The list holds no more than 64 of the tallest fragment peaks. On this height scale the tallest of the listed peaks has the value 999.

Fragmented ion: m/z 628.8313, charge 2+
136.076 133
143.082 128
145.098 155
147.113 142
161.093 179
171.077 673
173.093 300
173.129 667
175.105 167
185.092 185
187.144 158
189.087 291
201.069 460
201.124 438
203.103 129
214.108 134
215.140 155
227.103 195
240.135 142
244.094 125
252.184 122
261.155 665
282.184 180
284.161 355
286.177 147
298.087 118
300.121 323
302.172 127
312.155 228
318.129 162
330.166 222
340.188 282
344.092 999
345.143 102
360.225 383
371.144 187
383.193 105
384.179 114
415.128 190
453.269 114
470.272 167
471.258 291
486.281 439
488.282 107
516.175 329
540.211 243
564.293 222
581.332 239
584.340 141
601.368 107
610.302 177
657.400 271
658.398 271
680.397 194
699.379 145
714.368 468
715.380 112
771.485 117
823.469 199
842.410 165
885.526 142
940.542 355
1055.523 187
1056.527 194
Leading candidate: no reliable match
Observed mass: 1255.648 Da

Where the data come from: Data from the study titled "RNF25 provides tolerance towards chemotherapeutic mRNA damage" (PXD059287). The biological material was derived from Homo sapiens. Experimental condition: strain: HAP1; material: cells; dose: 5 µM; time: 4 hours; extract: diGly (ubiquitin remnant) peptide enrichment. Enzyme used for proteolysis: trypsin. The mass spectrometer used was Q Exactive Plus, with HCD as the fragmentation method.